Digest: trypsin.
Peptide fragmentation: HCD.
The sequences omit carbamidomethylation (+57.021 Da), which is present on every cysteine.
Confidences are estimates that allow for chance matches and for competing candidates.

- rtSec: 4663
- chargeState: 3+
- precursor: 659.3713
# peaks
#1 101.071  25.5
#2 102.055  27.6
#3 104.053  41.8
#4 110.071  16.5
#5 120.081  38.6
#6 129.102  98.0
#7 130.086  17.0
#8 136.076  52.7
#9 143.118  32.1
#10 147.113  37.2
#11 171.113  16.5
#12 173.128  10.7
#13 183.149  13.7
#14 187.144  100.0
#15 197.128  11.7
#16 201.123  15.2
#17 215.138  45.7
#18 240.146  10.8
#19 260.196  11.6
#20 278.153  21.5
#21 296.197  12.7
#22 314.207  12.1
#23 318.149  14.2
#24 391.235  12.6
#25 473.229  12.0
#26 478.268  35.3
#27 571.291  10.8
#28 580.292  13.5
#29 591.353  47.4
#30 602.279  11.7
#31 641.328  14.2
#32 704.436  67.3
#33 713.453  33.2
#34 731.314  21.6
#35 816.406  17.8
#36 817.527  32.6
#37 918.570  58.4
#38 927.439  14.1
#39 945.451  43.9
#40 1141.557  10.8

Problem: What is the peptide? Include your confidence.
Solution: TLKTEQDEITLLLSLMK
Reliability: confident, 99%

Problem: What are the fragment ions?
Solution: 101.071 = Q immonium; 102.055 = E immonium; 104.053 = M immonium; 129.102 = y1-H2O; 130.086 = y1-NH3; 147.113 = y1; 173.128 = internal LS-CO; 187.144 = a2; 197.128 = b2-H2O; 201.123 = internal LS; 215.138 = b2; 278.153 = y2; 296.197 = internal LLS-H2O; 314.207 = internal LLS; 391.235 = y3; 473.229 = b8 2+; 478.268 = y4; 571.291 = b10-H2O 2+; 580.292 = b10 2+; 591.353 = y5; 704.436 = y6; 816.406 = b7; 817.527 = y7; 918.570 = y8; 927.439 = b8-H2O; 945.451 = b8

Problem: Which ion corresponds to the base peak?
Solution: Ion a2 is the peak at m/z 187.144: the first 2 residues (TL), charge 1+, minus CO.